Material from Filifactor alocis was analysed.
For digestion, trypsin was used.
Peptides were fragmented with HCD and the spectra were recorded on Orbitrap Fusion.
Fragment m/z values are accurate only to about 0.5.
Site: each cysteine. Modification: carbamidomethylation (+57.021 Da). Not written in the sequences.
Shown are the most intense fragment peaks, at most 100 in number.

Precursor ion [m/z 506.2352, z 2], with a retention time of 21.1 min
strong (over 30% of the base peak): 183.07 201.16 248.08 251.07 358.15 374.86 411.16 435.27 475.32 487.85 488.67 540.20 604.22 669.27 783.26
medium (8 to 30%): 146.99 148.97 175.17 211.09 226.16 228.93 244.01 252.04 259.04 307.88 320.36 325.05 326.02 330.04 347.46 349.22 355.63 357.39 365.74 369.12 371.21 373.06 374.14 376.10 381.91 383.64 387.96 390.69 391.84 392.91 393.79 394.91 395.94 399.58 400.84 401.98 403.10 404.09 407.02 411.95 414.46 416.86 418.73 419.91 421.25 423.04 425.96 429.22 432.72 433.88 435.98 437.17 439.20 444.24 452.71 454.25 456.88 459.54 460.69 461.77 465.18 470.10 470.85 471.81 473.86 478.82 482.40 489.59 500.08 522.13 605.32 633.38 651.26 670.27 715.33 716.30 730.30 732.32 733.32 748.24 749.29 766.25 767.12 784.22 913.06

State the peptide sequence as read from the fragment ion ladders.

A precursor at m/z 506.2352 with charge 2+ means a neutral mass of 1010.456 Da.

y series read C-terminus first; origin at water plus a proton (19.018):
y1 146.99: +127.97 = K/Q
y2 248.08: +101.09 = T
y3 411.16: +163.08 = Y
y4 540.20: +129.04 = E
y5 669.27: +129.07 = E
y6 783.26: +113.99 = N
From the final y ion to the whole peptide (MH+): 228.20 = possibly D + L/I, or E + V, or M + P, or N + N

So far the sequence reads [gap 228.20]NEEYT(K/Q), with masses in place of the unread parts.

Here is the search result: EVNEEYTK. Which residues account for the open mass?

228.20 = EV (calculated 228.111)
Its calculated mass is 1010.456 Da, and the precursor gives 1010.456.

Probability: 0.99
Explained peaks: 146.99 -> y1 | 201.16 -> a2 | 211.09 -> b2-H2O | 248.08 -> y2 | 325.05 -> b3-H2O | 411.16 -> y3 | 540.20 -> y4 | 651.26 -> y5-H2O | 669.27 -> y5 | 766.25 -> y6-NH3 | 783.26 -> y6 | 784.22 -> y6 M+1